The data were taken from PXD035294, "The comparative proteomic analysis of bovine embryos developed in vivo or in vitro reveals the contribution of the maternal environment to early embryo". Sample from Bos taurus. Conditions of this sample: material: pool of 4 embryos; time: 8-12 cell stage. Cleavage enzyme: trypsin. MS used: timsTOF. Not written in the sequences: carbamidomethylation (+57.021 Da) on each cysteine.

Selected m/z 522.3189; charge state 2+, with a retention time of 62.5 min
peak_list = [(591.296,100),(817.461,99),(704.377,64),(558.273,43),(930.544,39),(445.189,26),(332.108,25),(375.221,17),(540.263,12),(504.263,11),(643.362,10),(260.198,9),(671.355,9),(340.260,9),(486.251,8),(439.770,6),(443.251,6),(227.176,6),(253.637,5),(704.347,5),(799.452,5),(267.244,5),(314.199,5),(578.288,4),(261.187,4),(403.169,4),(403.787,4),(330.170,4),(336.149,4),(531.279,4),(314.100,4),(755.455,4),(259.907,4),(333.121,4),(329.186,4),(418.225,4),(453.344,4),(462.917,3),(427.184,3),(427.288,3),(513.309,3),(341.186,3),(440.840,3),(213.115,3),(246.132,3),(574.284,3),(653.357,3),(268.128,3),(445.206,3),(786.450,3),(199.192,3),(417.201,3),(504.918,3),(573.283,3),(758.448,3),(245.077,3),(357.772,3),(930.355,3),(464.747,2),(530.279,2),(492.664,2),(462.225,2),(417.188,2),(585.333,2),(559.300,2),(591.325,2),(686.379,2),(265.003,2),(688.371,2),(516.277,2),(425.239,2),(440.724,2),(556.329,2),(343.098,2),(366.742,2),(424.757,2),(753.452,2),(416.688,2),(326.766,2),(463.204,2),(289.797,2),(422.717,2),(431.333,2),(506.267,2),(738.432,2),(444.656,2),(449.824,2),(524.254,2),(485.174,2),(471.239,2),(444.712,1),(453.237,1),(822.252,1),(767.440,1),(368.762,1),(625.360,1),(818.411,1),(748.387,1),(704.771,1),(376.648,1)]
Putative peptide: ILLISEDLK, probability 0.99
Modified residues: none | Error: -4.0 ppm | Source protein: Peptidyl-prolyl cis-trans isomerase D (PPID, P26882) | Position in protein: 219-227 | Measured neutral mass: 1042.623 Da
Marked peaks:
  260.198 y2
  375.221 y3
  504.263 y4
  591.296 y5
  704.377 y6
  817.461 y7
  930.544 y8
  227.176 b2
  340.260 b3
  453.344 b4
  486.251 y4-H2O
  573.283 y5-H2O
  686.379 y6-H2O
  799.452 y7-H2O
  513.309 parent-H2O²⁺
  245.077 internal-ED
  332.108 internal-SED
  427.288 internal-LLIS
  443.251 internal-LISE
  445.189 internal-ISED